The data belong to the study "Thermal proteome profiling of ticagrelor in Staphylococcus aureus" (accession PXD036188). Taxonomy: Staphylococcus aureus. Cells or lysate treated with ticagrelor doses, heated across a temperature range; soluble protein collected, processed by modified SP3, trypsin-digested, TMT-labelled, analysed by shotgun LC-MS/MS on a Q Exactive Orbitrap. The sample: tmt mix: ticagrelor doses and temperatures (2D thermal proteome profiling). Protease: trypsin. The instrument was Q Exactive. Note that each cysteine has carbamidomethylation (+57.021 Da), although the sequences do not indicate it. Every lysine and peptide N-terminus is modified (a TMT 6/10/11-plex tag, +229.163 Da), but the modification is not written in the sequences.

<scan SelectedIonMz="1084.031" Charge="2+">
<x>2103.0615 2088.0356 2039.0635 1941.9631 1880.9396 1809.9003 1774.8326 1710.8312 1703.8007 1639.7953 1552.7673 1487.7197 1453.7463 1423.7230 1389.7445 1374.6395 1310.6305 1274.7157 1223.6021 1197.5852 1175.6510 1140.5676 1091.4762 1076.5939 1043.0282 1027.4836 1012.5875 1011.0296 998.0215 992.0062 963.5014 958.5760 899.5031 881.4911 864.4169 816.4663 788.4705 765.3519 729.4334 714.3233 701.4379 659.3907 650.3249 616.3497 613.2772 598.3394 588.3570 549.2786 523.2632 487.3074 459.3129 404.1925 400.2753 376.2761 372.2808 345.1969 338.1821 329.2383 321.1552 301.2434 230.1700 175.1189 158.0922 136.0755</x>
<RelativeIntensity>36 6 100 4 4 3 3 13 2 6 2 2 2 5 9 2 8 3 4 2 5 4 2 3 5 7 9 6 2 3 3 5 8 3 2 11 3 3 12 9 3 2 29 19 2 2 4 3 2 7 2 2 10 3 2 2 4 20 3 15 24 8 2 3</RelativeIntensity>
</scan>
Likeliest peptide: VASELSM(+15.99)IYVDTGAM(+15.99)YR
Certainty: 98%
Modified residues: oxidation on M7 and oxidation on M15
Theoretical neutral mass: 2166.0540 Da
Intensity explained: 54%
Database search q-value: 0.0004
Source protein: Cytidylate kinase (cmk, P63805)
Protein positions: 23-39
Organism: Staphylococcus aureus
Ions assigned: 136.0755 is imm. Y | 158.0922 is y1-NH3+ | 175.1189 is y1+ | 230.1700 is whole tag | 301.2434 is a1+ | 321.1552 is y2-NH3+ | 329.2383 is b1+ | 338.1821 is y2+ | 372.2808 is a2+ | 400.2753 is b2+ | 459.3129 is a3+ | 487.3074 is b3+ | 549.2786 is y5-CH4SO+ | 588.3570 is a4+ | 598.3394 is b4-H2O+ | 613.2772 is y5+ | 616.3497 is b4+ | 650.3249 is y6-CH4SO+ | 701.4379 is a5+ | 714.3233 is y6+ | 729.4334 is b5+ | 765.3519 is y7-CH4SO+ | 788.4705 is a6+ | 816.4663 is b6+ | 864.4169 is y8-CH4SO+ | 899.5031 is b7-CH4SO+ | 963.5014 is b7+ | 1012.5875 is b8-CH4SO+ | 1027.4836 is y9-CH4SO+ | 1076.5939 is b8+ | 1091.4762 is y9+ | 1140.5676 is y10-CH4SO+ | 1175.6510 is b9-CH4SO+ | 1274.7157 is b10-CH4SO+ | 1374.6395 is y12-CH4SO+ | 1389.7445 is b11-CH4SO+ | 1453.7463 is b11+ | 1487.7197 is y13-CH4SO+ | 1703.8007 is y15-CH4SO+ | 1774.8326 is y16-CH4SO+